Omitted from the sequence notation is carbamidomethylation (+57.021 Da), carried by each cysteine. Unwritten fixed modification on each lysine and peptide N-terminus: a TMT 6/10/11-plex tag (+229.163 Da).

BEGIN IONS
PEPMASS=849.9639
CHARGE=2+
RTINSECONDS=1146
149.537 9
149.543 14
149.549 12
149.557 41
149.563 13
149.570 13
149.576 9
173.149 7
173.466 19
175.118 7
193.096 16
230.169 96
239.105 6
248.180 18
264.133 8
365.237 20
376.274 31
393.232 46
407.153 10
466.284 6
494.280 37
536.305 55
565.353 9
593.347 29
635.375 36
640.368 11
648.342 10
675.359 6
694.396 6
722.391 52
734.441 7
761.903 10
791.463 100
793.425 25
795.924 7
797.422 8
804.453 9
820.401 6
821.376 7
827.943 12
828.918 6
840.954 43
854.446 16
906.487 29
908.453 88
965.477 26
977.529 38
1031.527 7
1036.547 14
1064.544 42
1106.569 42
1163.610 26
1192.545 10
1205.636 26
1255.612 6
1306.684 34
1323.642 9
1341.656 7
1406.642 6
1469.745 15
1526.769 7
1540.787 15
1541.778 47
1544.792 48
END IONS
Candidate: YTVEADGVVCK 0.90
Modified residues: only the fixed ones | Chemical formula: C69[13C]8H125N15[15N]2O23S | Calculated monoisotopic mass: 1697.9064 Da | Error: +4.0 ppm | Intensity explained: 67% | Bonds covered: 10 of 10 | Protein match: Urease (CTHT_0060560, G0SF25) | Protein's organism: Chaetomium thermophilum | Order not shown by the fragments: none
Matched peaks: tag ion 230.169, a_1+ 365.237, y_1+ 376.274, b_1+ 393.232, a_2+ 466.284, b_2+ 494.280, y_2+ 536.305, a_3+ 565.353, b_3+ 593.347, y_3+ 635.375, a_4+ 694.396, b_4+ 722.391, y_4+ 734.441, y_5+ 791.463, b_5+ 793.425, p-H2O++ 840.954, y_6+ 906.487, b_6+ 908.453, b_7+ 965.477, y_7+ 977.529, a_8+ 1036.547, b_8+ 1064.544, y_8+ 1106.569, b_9+ 1163.610, y_9+ 1205.636, y_10+ 1306.684, b_10+ 1323.642

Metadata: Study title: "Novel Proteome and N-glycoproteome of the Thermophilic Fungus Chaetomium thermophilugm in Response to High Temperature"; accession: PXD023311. The sample was sourced from Thermochaetoides thermophila. Experimental condition: strain: CGMCC 3.17990; material: mycelium; medium: CCM medium; time: 3 days growth; temperature: 30, 50 and 55 °C mixed in one TMT set; fraction: 14. Proteolytic enzyme: trypsin. Instrument = Q Exactive Plus; fragmentation = HCD.